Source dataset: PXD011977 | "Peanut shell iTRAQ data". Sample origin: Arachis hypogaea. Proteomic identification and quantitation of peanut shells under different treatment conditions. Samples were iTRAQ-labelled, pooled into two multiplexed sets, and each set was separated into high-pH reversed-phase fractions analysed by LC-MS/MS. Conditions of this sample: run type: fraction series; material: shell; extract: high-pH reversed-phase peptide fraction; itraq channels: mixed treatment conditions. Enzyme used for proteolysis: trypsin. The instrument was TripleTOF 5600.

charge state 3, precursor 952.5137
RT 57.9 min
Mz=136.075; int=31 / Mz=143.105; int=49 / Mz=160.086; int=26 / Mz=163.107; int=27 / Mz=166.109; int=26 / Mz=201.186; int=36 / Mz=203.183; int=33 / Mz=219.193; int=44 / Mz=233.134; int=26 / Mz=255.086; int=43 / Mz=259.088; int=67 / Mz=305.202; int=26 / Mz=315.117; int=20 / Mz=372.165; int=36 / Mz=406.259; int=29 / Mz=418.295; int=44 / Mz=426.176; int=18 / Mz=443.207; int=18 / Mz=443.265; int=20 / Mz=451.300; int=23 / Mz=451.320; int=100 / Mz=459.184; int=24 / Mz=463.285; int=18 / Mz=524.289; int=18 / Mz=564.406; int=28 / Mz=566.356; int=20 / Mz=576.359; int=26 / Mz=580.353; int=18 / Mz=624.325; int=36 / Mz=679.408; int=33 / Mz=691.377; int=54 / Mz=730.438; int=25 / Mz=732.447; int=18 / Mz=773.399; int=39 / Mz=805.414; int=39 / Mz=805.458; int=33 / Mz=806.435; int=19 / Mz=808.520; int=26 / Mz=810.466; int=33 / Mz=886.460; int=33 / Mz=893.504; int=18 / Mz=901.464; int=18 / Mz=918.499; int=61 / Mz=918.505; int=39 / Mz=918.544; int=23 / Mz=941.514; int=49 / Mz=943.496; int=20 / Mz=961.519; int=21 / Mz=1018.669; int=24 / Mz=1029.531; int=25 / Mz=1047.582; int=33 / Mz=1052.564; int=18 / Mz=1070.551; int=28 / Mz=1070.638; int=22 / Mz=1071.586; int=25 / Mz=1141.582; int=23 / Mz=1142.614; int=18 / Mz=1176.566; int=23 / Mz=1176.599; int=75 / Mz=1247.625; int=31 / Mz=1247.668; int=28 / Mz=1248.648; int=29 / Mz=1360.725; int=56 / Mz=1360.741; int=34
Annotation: 406.26: b1+; 451.32: y1+; 463.29: b2+; 564.41: y2+; 576.36: b3+; 810.47: y4+; 918.51: b6+; 941.51: y5+; 1047.58: b7+; 1070.55: y6+; 1141.58: y7+; 1176.60: b8+; 1247.63: b9+; 1360.73: b10+
Potential peptides:
1) [iTRAQ8plex]-TGLDNLEEALLLQAEMMDLK[iTRAQ8plex] (0.99)
Modified residues: an iTRAQ 8-plex tag on the N-terminus and an iTRAQ 8-plex tag on K20; Molecular formula: C110[13C]14H211N29[15N]2O40S2; Error: -3.1 ppm; Order not fixed by the main ion series: D4-L6, L11-Q13, M17-D18